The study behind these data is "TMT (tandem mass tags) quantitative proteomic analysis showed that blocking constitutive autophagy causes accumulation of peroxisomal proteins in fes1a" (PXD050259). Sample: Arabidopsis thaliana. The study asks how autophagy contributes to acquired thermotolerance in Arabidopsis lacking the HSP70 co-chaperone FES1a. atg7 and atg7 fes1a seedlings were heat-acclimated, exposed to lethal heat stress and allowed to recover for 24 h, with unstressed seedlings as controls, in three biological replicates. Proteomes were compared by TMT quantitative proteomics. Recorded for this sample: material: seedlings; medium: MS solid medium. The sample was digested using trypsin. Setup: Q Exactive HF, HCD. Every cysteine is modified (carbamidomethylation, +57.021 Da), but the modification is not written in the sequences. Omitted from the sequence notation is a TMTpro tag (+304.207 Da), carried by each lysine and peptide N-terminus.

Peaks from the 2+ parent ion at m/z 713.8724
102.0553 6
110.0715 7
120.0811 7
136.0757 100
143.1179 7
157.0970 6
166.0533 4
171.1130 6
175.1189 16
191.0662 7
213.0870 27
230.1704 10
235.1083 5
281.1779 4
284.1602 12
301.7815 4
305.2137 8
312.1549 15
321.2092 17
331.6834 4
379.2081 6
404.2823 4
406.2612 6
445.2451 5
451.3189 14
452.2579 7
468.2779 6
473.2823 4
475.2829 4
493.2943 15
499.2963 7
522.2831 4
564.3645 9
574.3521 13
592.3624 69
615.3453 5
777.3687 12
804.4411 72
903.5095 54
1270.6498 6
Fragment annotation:
  191.07 y2+ +GD
  406.26 b1+ +T
  493.29 b2+ +S
  592.36 b3+ +V
  804.44 b5+ +PD
  903.51 b6+ +V
  475.28 b2-H2O+
  574.35 b3-H2O+
  564.36 a3+
  143.12 internal-AV-CO
  157.10 internal-VG
  171.11 internal-AV
  213.09 internal-PD
  235.11 internal-YA
  284.16 internal-SVP
  312.15 internal-VPD
  136.08 Y immonium
  305.21 cleaved tag
Call: TSVPDVYAVGD
Match confidence: 99%
PTMs: only the fixed ones
Calculated mass: 1425.7312 Da
Mass error: -0.7 ppm
Share of listed intensity explained: 73%
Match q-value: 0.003
Precursor neutral mass: 1425.730 Da
Order not shown by the fragments: P4-D5, Y7-V9, G10-D11